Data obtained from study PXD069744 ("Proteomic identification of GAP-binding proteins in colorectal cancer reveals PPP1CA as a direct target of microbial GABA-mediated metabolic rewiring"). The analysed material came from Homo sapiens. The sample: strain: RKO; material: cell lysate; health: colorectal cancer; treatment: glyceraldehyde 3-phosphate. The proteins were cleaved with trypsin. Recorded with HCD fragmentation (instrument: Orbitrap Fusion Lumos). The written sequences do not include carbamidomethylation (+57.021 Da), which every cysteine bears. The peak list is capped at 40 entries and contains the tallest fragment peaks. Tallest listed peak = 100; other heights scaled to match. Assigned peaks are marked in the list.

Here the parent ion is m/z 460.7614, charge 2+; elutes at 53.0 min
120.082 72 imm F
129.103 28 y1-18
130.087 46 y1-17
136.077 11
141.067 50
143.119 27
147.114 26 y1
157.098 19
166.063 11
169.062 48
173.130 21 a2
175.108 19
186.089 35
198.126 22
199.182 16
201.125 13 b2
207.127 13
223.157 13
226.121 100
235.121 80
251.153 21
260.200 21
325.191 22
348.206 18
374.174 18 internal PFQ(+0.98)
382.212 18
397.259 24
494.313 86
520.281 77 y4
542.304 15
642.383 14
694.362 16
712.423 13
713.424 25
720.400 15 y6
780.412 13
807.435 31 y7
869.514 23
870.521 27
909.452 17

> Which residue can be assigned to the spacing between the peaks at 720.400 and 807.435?
Measured gap 87.035 versus residue mass 87.032: a match to serine (S).

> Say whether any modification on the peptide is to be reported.
Yes. Modification entry: deamidation on Q7.

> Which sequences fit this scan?
LSSLPFQ(+0.98)K
Certainty: probable, 95%
Other candidates: none in contention

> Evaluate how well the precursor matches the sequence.
The theoretical m/z is 460.7580, which gives an error of +7.3 ppm.